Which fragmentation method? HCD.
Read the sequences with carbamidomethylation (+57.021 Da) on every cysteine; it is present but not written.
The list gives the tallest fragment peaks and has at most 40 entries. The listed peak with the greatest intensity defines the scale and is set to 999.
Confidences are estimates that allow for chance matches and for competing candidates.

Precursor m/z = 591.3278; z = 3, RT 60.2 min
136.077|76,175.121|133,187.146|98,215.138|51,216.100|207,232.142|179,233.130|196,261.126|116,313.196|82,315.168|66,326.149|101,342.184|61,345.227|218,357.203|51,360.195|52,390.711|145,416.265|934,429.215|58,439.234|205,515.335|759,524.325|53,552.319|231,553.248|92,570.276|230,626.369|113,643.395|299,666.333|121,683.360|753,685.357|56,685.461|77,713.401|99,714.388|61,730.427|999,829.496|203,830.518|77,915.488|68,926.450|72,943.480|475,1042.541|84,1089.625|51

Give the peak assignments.
imm Y	136.08
y1	175.12
int SQ	216.10
y2	232.14
int PY-CO	233.13
int PY	261.13
int VSQ	315.17
int PNN	326.15
y3	345.23
y7-NH3 2+	357.20
int PYV	360.20
y4	416.27
b4	439.23
y5	515.34
a5	524.33
b5	552.32
int PNNLM	570.28
y6-NH3	626.37
y6	643.40
b6-NH3	666.33
b6	683.36
y7-NH3	713.40
y7	730.43
y8	829.50
a8	915.49
b8-NH3	926.45
b8	943.48
b9	1042.54

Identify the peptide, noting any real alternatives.
1) IPNNLMPYVSQVAIGR: 98%

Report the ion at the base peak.
It is y7 at m/z 730.427: the last 7 residues (SQVAIGR), charge 1+.

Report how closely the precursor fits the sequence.
The theoretical m/z is 591.3223, which gives an error of +9.3 ppm.